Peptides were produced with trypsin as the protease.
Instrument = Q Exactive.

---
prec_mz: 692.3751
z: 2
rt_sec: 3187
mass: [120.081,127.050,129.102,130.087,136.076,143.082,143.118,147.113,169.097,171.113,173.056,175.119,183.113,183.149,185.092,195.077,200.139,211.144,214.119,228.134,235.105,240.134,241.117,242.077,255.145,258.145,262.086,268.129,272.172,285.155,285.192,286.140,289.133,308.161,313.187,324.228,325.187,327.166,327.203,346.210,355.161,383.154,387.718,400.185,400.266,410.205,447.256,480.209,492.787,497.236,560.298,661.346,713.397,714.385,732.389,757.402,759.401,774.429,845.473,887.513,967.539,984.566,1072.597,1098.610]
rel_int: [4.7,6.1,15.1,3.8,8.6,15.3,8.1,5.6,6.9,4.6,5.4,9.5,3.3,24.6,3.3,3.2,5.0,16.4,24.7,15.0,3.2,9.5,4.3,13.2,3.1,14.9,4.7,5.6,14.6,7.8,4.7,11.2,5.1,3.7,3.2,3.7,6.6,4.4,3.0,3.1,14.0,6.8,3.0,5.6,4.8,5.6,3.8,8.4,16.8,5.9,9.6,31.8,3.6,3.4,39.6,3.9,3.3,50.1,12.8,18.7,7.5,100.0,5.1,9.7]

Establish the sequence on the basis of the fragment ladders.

The precursor, m/z 692.3751 with charge state 2+, has neutral mass 1382.736 Da.

In the y series, reading runs from the C-terminus and begins at water plus a proton (19.018):
y1 175.119: +156.101 = R
y2 272.172: +97.053 = P
y3 400.266: +128.094 = K
y4 560.298: +160.032 = C(+57.02)
y5 661.346: +101.048 = T
y6 774.429: +113.083 = L/I
y7 887.513: +113.084 = L/I
y8 984.566: +97.053 = P
y9 1098.610: +114.044 = N
Gap from the last y ion to MH+: 285.13 = possibly E + R, or V + W

b series, reading in from the N-terminus, initial value a proton (1.007):
b2 173.056: +172.049 = possibly D + G
b3 286.140: +113.084 = L/I
b4 400.185: +114.045 = N
b5 497.236: +97.051 = P

Putting the steps together: (172.049 Da)LNPLLTC(cam)KPR. This is not a full sequence. L = Leu or Ile.

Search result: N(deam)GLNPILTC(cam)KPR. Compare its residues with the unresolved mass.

172.049: N(deam)G, 172.048 by calculation
Peptide mass: 1382.734 Da (calculated).

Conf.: strong
Explained peaks:
y8 984.566
y6 774.429
y5 661.346
PI-CO internal 183.149
y7 887.513
y8^2 492.787
PI internal 211.144
LN internal 228.134
a3 258.145
y2 272.172
b3 286.140
y9 1098.610
y4 560.298
y1 175.119
b5-NH3 480.209
GL-CO internal 143.118
GLN internal 285.155
y8-NH3 967.539
b4-NH3 383.154
LNP internal 325.187
b5 497.236
b3-H2O 268.129
b4 400.185
b2 173.056
C(cam)K internal 289.133
LN-CO internal 200.139
y3 400.266
TC(cam) internal 262.086
GL internal 171.113
y6-NH3 757.402
PIL internal 324.228
PILTC(cam)K internal 713.397
y2-NH3 255.145
y6^2 387.718